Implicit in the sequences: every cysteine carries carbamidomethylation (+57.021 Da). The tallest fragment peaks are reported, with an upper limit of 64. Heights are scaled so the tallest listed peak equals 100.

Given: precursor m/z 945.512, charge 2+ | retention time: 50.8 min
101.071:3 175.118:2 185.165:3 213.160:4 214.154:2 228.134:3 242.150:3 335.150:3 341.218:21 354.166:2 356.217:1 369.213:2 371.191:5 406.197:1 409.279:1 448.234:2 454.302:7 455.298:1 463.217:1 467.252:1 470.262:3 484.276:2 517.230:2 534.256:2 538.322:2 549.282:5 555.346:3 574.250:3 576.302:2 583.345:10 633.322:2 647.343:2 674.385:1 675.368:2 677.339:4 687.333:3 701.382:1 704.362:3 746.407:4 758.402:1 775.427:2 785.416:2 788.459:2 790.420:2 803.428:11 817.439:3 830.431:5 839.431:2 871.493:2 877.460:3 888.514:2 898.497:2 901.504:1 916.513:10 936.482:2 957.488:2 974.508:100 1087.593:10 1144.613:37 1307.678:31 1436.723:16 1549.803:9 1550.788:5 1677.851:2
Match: LVQLEYGLPSLQTLCR [99%]
Elemental formula: C84H140N22O25S | Theoretical neutral mass: 1889.0081 Da | Matched intensity: 87% | Observed mass: 1889.009 Da | Residues the ladder does not order: L1-V2
Peak labels:
mz,ion
175.118,y1
335.150,y2
448.234,y3
549.282,y4
677.339,y5
790.420,y6
877.460,y7
974.508,y8
1087.593,y9
1144.613,y10
1307.678,y11
1436.723,y12
1549.803,y13
1677.851,y14
839.431,y14++
213.160,b2
341.218,b3
454.302,b4
583.345,b5
746.407,b6
803.428,b7
916.513,b8
957.488,y8-NH3
830.431,y14-H2O++
785.416,b7-H2O
898.497,b8-H2O
185.165,a2
555.346,a5
888.514,a8
214.154,internal QL-CO
228.134,internal VQ
242.150,internal QL
371.191,internal QLE
406.197,internal LEY
463.217,internal LEYG
470.262,internal VQLE
534.256,internal QLEY
101.071,imm. Q

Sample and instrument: Sample details: run type: standard. Method used for fragmentation: HCD. Material: synthetic peptides.